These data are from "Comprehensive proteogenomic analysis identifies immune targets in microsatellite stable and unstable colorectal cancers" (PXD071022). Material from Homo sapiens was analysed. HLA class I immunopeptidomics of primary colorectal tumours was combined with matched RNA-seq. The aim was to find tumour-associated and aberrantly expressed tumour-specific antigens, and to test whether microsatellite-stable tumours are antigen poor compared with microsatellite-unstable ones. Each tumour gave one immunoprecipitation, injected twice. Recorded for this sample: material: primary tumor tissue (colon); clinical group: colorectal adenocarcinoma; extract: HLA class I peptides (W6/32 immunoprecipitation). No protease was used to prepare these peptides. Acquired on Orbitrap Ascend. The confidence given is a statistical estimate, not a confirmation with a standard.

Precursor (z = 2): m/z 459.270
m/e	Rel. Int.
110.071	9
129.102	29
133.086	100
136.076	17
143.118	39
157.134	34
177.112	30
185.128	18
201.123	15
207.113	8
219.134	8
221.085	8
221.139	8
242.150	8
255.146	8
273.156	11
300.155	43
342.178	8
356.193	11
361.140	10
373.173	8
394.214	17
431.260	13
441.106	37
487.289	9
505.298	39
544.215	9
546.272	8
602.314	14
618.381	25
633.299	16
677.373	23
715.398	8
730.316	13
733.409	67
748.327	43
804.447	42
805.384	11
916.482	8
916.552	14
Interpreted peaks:
- y5, 505.30
- y6 +L, 618.38
- y7 +D, 733.41
- y8 +A, 804.45
- b2 +LA, 185.13
- b3 +D, 300.16
- y5-H2O, 487.29
- y7-H2O, 715.40
- y8-NH3++, 394.21
- a2, 157.13
- DLGS internal, 373.17
Peptide call: LADLGSIKT
Estimated probability: 50%
Competing matches: LADLGSKTL (confidence 35%)
Precursor neutral mass: 916.525 Da